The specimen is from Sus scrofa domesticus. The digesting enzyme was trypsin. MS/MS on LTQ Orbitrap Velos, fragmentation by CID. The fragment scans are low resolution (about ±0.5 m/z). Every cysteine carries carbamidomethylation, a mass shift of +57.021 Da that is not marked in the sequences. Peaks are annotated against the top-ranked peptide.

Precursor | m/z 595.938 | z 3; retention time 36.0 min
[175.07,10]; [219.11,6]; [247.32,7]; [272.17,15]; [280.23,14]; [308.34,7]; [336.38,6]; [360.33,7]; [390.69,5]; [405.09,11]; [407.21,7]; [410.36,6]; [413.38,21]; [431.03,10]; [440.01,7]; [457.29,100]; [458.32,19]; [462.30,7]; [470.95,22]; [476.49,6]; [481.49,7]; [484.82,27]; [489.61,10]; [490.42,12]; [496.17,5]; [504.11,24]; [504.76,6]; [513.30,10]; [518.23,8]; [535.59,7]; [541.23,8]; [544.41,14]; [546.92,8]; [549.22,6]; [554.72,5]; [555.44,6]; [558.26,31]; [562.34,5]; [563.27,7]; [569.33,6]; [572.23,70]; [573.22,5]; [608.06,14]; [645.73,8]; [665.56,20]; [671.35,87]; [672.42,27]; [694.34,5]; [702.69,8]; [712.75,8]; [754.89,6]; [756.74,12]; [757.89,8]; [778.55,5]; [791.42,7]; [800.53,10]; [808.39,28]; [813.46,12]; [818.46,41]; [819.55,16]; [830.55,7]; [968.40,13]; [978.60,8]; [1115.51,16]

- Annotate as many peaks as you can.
  y1 +R at 175.07, y2 +P at 272.17, y4 +GQ at 457.29, y5 +D at 572.23, y6 +V at 671.35, y6++ at 336.38, y7 +F at 818.46, y8 +C at 978.60, y8++ at 489.61, y12++ at 756.74, y13++ +I at 813.46, b6 at 808.39, b7 +C at 968.40, b7++ at 484.82, b8 +F at 1115.51, b8++ at 558.26, b9++ +V at 608.06, b10++ +D at 665.56, y9-H2O++ at 562.34, b4-H2O at 513.30, b6-NH3 at 791.42, b8-H2O++ at 549.22, y4 iso1 at 458.32, y5 iso1 at 573.22, y6 iso1 at 672.42, y7 iso1 at 819.55

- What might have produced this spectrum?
  CIKENYCFVDGQPR (confidence 0.99)